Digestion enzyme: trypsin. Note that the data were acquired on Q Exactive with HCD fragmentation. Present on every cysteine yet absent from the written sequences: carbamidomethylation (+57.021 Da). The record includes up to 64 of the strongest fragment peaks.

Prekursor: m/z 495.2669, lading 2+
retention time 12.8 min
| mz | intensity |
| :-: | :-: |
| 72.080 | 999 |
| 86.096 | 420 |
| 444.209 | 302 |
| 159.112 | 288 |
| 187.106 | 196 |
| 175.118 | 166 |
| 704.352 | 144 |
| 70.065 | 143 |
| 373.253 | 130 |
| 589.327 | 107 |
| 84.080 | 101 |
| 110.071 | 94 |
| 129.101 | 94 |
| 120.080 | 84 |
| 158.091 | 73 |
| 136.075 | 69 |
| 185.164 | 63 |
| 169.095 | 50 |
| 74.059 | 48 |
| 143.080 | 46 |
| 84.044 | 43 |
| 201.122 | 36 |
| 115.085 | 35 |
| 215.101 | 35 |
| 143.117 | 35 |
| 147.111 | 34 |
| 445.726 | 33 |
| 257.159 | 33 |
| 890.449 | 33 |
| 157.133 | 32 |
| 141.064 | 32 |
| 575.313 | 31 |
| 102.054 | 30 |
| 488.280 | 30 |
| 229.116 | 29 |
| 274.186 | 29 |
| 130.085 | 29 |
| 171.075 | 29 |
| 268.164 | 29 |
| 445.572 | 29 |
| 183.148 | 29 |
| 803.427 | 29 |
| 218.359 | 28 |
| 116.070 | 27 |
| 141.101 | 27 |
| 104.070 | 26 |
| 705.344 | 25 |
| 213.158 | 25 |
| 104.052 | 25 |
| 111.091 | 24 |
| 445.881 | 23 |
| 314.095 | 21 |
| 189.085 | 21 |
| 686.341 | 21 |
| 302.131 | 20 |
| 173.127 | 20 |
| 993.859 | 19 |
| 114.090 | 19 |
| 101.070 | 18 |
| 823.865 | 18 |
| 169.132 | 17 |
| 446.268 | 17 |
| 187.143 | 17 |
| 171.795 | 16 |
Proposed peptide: VSVDTDVVR - 99%
Share of listed intensity explained: 52%
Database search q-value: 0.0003
Measured neutral mass: 988.519 Da
Order taken from the database: none
Annotated peaks: 72.080 -> imm. V; 74.059 -> imm. T; 158.091 -> y1-17; 159.112 -> a2; 169.095 -> b2-18; 175.118 -> y1; 187.106 -> b2; 215.101 -> int. VD; 257.159 -> y2-17; 268.164 -> b3-18; 274.186 -> y2; 302.131 -> int. SVD; 373.253 -> y3; 445.726 -> y8^2+; 488.280 -> y4; 589.327 -> y5; 686.341 -> y6-18; 704.352 -> y6; 803.427 -> y7; 890.449 -> y8